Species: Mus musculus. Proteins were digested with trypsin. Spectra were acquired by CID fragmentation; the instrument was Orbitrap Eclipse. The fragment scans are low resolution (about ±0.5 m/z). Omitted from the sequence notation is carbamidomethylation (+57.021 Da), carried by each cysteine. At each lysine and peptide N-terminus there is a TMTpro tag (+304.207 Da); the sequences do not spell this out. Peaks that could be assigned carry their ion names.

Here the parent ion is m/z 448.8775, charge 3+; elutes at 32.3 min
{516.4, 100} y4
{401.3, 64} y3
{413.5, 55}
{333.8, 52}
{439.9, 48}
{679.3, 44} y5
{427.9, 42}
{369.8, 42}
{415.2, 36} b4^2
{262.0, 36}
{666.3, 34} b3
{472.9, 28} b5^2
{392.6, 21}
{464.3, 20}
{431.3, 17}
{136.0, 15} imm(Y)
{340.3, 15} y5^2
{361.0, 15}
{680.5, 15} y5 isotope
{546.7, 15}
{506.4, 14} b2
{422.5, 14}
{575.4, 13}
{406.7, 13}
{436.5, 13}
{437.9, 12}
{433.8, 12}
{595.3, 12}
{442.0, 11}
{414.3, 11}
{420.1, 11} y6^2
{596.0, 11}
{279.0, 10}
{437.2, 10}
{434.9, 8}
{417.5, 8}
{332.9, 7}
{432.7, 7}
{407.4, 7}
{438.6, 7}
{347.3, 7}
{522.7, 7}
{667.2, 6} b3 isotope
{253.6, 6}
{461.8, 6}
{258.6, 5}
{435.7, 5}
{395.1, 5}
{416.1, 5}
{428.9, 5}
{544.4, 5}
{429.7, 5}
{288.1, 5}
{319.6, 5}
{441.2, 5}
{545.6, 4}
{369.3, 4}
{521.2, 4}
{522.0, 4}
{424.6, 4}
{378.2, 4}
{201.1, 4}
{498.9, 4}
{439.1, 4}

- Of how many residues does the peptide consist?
  8 residues long.

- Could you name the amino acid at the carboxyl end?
  R, arginine.

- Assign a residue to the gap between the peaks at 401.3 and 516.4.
  Spacing 115.1 -> aspartate (D), residue mass 115.0.

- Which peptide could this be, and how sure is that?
  1. SNCYDPER	0.98

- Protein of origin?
  Clathrin heavy chain 1 (Cltc, Q68FD5), residues 751 to 758; the same sequence is also encoded elsewhere (other genes: 1).

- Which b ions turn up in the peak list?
  b2, b3, b4 and b5.

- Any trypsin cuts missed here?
  None present.